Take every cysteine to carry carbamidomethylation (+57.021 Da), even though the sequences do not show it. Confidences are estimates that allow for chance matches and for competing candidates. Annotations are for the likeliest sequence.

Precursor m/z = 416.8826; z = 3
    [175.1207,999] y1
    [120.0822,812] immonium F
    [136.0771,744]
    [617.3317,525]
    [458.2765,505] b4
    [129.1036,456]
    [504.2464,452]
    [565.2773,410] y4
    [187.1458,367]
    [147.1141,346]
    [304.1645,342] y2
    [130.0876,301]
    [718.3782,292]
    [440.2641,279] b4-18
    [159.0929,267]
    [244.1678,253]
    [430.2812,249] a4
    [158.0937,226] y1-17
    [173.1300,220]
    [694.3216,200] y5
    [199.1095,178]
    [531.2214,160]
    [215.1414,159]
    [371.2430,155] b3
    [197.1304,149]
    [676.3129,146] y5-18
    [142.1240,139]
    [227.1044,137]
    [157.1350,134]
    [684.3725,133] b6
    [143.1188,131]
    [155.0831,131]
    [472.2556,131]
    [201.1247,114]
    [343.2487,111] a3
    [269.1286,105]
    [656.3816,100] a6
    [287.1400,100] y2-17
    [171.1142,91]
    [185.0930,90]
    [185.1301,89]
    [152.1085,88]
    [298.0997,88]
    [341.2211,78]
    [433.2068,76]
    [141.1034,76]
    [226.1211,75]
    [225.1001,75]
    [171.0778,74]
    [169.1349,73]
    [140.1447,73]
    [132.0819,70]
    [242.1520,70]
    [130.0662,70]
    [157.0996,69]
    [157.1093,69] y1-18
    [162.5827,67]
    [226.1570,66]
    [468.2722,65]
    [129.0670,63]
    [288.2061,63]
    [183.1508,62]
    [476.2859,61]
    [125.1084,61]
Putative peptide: RTLSPEFNER
Confidence: very strong
Alternatives: n/a
Modifications: none | Precursor mass error: +0.1 ppm | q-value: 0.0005 | Species: Homo sapiens

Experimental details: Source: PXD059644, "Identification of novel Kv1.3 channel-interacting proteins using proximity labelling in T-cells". Species of origin: Homo sapiens. Experimental condition: strain: Jurkat clone E6-1; material: cells; medium: RPMI-1640 with 10% FBS. Digestion was done with trypsin. Mass spectrometer: Q Exactive. Fragment peaks have been charge-reduced to 1+ wherever their charge could be determined.